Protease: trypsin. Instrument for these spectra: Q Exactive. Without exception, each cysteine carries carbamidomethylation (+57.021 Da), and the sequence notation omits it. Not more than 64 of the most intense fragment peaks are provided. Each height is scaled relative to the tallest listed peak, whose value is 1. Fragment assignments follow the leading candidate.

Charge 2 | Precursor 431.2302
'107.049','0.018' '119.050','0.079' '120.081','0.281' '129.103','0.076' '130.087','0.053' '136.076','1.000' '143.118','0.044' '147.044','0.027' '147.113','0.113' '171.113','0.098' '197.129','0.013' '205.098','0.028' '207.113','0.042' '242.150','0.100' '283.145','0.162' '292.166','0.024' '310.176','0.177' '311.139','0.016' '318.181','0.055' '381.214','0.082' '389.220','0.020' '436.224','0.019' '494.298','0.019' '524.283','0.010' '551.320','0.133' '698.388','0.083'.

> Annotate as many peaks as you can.
147.113 -> y1 | 310.176 -> y2 | 381.214 -> y3 | 494.298 -> y4 | 551.320 -> y5 | 698.388 -> y6 | 311.139 -> b2 | 129.103 -> y1-H2O | 130.087 -> y1-NH3 | 292.166 -> y2-H2O | 283.145 -> a2 | 143.118 -> int(GL-CO) | 171.113 -> int(GL) | 205.098 -> int(FG) | 242.150 -> int(GLA) | 318.181 -> int(FGL) | 389.220 -> int(FGLA) | 120.081 -> immonium F | 136.076 -> immonium Y

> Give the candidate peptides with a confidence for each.
YFGLAYK
Estimated probability: 99%

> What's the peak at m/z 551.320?
m/z 551.320, ion y5, the last 5 residues (GLAYK), charge 1+.

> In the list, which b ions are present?
b2.

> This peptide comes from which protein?
Major outer sheath protein (TPE_2758, S5ZXI9, Treponema pedis), residues 485 to 491.